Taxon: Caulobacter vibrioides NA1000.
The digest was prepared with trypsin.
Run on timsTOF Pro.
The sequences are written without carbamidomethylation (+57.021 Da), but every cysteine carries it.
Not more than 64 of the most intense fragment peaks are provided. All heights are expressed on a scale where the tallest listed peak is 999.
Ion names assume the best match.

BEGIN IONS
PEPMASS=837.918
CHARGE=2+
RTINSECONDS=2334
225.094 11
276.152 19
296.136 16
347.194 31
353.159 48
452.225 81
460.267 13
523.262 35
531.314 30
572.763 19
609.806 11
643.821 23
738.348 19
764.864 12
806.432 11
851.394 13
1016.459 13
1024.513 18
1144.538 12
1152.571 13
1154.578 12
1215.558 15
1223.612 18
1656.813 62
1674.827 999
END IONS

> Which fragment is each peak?
- y2 +EK, 276.152
- y3 +A, 347.194
- y5 +AL, 531.314
- y7 +FQ, 806.432
- y9 +SM, 1024.513
- y10 +Q, 1152.571
- y11 +A, 1223.612
- b2 +SH, 225.094
- b3 +A, 296.136
- b4 +G, 353.159
- b5 +V, 452.225
- b6 +A, 523.262
- b8 +QS, 738.348
- b10 +MF, 1016.459
- b11++ +Q, 572.763
- b12 +A, 1215.558
- b15++ +LAE, 764.864
- b9-H2O, 851.394
- parent, 1674.827

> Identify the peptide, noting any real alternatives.
* SHAGVAQSMFQALAEK, 0.99

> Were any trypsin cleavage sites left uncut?
The peptide contains none.

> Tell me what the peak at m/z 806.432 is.
The peak at m/z 806.432 is assigned to y7, which represents the last 7 residues (FQALAEK), charge 1+.

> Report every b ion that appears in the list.
b2, b3, b4, b5, b6, b8, b10, b11, b12 and b15.